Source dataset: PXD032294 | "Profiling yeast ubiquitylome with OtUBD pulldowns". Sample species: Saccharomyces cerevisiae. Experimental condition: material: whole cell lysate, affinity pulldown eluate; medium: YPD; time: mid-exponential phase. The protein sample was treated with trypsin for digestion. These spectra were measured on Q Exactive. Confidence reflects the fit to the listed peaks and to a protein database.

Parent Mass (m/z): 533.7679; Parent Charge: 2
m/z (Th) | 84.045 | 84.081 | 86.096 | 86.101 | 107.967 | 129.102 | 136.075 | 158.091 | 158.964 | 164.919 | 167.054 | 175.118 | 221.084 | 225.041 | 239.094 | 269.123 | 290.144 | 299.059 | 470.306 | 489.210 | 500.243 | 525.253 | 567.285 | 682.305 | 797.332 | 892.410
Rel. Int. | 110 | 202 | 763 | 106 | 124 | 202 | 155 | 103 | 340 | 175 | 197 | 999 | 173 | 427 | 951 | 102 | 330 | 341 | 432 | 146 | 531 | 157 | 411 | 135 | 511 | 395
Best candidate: LRDDTYQR
Certainty: 0.99
Competing matches: none found
Monoisotopic mass: 1065.5203 Da
Error: +0.9 ppm
Bonds covered: 4 of 7
Protein's organism: Saccharomyces cerevisiae
Measured neutral mass: 1065.521 Da
Order taken from the database: L1-R2, T5-Q7
Peak identities:
| m/z | ion |
|---|---|
| 84.05 | Q-NH3 immonium |
| 86.10 | L/I immonium |
| 136.08 | Y immonium |
| 158.09 | y1-NH3 |
| 175.12 | y1 |
| 500.24 | b4 |
| 525.25 | p-NH3++ |
| 567.29 | y4 |
| 682.31 | y5 |
| 797.33 | y6 |
| 892.41 | b7 |